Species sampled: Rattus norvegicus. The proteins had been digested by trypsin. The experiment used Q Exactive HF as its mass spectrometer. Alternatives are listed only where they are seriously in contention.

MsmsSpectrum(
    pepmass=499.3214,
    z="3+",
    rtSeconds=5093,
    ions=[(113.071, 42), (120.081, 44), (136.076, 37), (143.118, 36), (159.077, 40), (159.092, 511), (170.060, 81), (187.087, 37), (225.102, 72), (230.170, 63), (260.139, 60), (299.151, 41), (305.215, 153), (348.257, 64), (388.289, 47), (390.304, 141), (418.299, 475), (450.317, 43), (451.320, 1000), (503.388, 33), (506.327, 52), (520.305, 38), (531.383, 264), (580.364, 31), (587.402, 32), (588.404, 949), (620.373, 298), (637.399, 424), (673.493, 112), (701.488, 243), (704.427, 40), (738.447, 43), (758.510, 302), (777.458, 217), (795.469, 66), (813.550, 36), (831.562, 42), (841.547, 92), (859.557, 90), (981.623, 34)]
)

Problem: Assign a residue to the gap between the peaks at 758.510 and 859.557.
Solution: Observed difference: 101.047. Matching residue: threonine (T). Residue mass: 101.048.

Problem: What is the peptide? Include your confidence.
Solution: (tmtpro)-LIGLGTWK(tmtpro) (confident)

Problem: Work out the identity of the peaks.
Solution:
m/z 159.08: internal GT
m/z 159.09: imm(W)
m/z 305.22: tag ion
m/z 390.30: a1
m/z 418.30: b1
m/z 451.32: y1
m/z 503.39: a2
m/z 531.38: b2
m/z 588.40: b3
m/z 620.37: y2-NH3
m/z 637.40: y2
m/z 673.49: a4
m/z 701.49: b4
m/z 738.45: y3
m/z 758.51: b5
m/z 777.46: y4-H2O
m/z 795.47: y4
m/z 831.56: a6
m/z 841.55: b6-H2O
m/z 859.56: b6

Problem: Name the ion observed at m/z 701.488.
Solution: mz=701.488; ion=b4; description=the first 4 residues (LIGL), charge 1+

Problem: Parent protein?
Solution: Aldo-keto reductase family 1 member A1 (Akr1a1, P51635), residues 16 to 23.